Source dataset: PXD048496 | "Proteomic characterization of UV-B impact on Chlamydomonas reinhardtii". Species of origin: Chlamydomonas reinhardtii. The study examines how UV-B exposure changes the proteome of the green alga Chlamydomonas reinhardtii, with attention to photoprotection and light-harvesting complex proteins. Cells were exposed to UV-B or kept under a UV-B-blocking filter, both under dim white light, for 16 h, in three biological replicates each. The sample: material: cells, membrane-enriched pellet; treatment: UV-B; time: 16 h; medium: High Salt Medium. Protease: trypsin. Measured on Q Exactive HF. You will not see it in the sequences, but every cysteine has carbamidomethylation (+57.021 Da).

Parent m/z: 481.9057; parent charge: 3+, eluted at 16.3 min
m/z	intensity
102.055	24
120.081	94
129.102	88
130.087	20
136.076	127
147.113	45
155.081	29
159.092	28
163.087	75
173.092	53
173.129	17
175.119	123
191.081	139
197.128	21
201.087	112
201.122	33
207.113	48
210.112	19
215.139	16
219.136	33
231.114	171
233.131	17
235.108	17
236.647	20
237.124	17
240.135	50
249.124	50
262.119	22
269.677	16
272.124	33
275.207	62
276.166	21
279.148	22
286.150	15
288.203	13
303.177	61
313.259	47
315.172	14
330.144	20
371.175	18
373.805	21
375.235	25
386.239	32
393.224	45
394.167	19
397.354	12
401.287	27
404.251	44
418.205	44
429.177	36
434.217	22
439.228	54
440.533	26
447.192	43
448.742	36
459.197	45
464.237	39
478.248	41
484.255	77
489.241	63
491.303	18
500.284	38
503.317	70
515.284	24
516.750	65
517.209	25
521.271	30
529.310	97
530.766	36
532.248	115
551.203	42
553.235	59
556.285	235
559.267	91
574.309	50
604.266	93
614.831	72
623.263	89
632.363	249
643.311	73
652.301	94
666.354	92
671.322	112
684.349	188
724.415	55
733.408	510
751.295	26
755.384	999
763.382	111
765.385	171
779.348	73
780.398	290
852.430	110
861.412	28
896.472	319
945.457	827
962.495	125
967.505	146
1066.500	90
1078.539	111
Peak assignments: {"147.113": "y1 +K", "275.207": "y2 +K", "404.251": "y3 +E", "503.317": "y4 +V", "632.363": "y5 +E", "733.408": "y6 +T", "896.472": "y7 +Y", "448.742": "y7++", "967.505": "y8 +A", "484.255": "y8++", "129.102": "y1-H2O", "130.087": "y1-NH3", "386.239": "y3-H2O", "1078.539": "y9-H2O", "330.144": "b3-H2O", "102.055": "a1", "249.124": "a2", "272.124": "int AEA", "120.081": "immonium F", "136.076": "immonium Y"}
Top candidate: EFAEAYTEVEKK 99%
Theoretical neutral mass: 1442.6929 Da | Precursor mass error: +1.6 ppm | Explained intensity: 25% | Residues whose order the peaks leave open: E1-E4